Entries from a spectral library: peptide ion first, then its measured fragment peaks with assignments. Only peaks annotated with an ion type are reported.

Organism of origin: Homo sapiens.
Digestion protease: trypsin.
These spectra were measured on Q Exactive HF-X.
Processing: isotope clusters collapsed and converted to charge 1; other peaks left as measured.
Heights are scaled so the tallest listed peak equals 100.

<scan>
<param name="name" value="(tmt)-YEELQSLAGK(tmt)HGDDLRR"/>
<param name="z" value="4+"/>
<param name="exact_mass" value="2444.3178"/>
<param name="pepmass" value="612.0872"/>
<peak_mz>101.071 110.072 112.087 136.076 158.093 175.120 222.656 230.171 331.219 522.279 559.330 623.325 651.319 764.402 1553.871</peak_mz>
<h>11 15 7 18 10 78 13 100 19 16 6 6 40 12 8</h>
<assignment>"imm. Q" "imm. H" "imm. R-NH3" "imm. Y" "y1-NH3" "y1" "y3²⁺" "intact tag" "y2" "b2" "y4" "a3" "b3" "b4" "y12"</assignment>
</scan>
Est. probability: 99%

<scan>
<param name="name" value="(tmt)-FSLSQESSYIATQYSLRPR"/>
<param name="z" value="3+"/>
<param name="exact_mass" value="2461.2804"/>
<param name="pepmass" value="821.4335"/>
<peak_mz>101.071 102.055 112.087 120.081 136.076 175.119 201.124 212.104 216.098 230.114 230.171 255.146 258.109 272.173 349.244 377.240 464.272 577.357 611.364 628.390 646.378 664.388 774.430 774.437 791.453 792.449 902.487 919.514 921.491 990.511 1003.538 1008.523 1020.561 1074.576 1077.545 1091.599 1095.556 1187.657 1204.683 1230.625 1240.606 1258.618 1367.745 1541.809 1885.946 2086.062 2462.295</peak_mz>
<h>16 14 9 16 95 25 6 6 9 7 80 9 10 31 10 18 20 33 11 9 15 30 17 14 7 32 11 10 41 13 18 18 21 27 34 27 31 10 13 7 12 17 6 11 8 15 100</h>
<assignment>"imm. Q" "imm. E" "imm. R-NH3" "imm. F" "imm. Y" "y1" "internal SL" "internal TQ-H2O" "internal SQ" "internal TQ" "intact tag" "y2-NH3" "internal QE" "y2" "a1" "b1" "b2" "b3" "y5-NH3" "y5" "b4-H2O" "b4" "y6-NH3" "b5-H2O" "y6" "b5" "y7-NH3" "y7" "b6" "b7-H2O" "y8-NH3" "b7" "y8" "y9-NH3" "b8-H2O" "y9" "b8" "y10-NH3" "y10" "a9" "b9-H2O" "b9" "y11" "y13" "y16" "y18" "parent"</assignment>
</scan>
Est. probability: 99%

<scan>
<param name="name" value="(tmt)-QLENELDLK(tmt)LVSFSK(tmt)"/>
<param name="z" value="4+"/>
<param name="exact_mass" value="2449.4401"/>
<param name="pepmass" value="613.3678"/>
<peak_mz>101.071 102.055 120.081 226.083 230.171 244.094 358.230 376.277 445.299 463.309 471.315 471.351 572.362 586.378 600.358 610.378 697.411 699.462 714.401 796.479 815.448 826.418 843.444 909.566 1071.556 1266.824 1379.906 1494.936 1513.900 1524.882 1541.899 1608.020 1654.983</peak_mz>
<h>4 15 29 6 100 7 21 26 5 31 23 11 5 28 32 16 52 10 25 8 7 4 48 4 13 7 11 17 10 6 37 5 9</h>
<assignment>"imm. Q" "imm. E" "imm. F" "internal EN-H2O" "intact tag" "internal EN" "b1" "y1" "y2-H2O" "y2" "b2" "internal LK(tmt)" "a3" "internal DLK(tmt)" "b3" "y3" "y4" "internal LDLK(tmt)" "b4" "y5" "a5" "b5-NH3" "b5" "y6" "b7" "y7" "y8" "y9" "a9" "b9-NH3" "b9" "y10" "b10"</assignment>
</scan>
Est. probability: 99%

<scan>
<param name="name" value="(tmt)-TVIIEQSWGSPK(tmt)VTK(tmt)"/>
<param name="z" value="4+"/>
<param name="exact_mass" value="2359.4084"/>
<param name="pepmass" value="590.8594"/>
<peak_mz>101.071 102.055 159.092 230.171 243.135 246.124 274.119 331.219 376.277 402.292 430.287 477.325 515.378 543.372 576.394 599.373 628.462 656.456 785.500 913.559 933.652 982.581 1000.590 1030.705 1117.738 1156.750 1174.759 1360.839 1429.862 1447.871 1558.905</peak_mz>
<h>10 15 51 48 4 5 4 18 20 8 58 16 7 100 9 3 4 51 30 8 6 4 6 75 23 7 91 26 4 27 7</h>
<assignment>"imm. Q" "imm. E" "imm. W" "intact tag" "internal IE" "internal SW-CO" "internal SW" "b1" "y1" "a2" "b2" "y2" "a3" "b3" "y3" "internal GSPK(tmt)" "a4" "b4" "b5" "b6" "y4" "b7-H2O" "b7" "y5" "y6" "y7-H2O" "y7" "y8" "y9-H2O" "y9" "y10-NH3"</assignment>
</scan>
Est. probability: 99%

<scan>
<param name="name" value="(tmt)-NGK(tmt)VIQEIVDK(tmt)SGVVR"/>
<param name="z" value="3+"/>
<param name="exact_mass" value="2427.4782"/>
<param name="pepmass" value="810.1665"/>
<peak_mz>175.119 230.171 344.214 758.495 829.567 857.560 874.569 970.646 989.598 1088.667 1098.707 1227.750 1340.838 1458.852 1554.929 2056.244 2155.314 2428.494</peak_mz>
<h>15 53 4 3 5 9 23 5 3 4 5 11 3 3 8 3 5 100</h>
<assignment>"y1" "intact tag" "b1" "b3" "a4" "b4" "y6" "b5" "y7" "y8" "b6" "b7" "b8" "y11" "b10" "b13" "b14" "parent"</assignment>
</scan>
Est. probability: 99%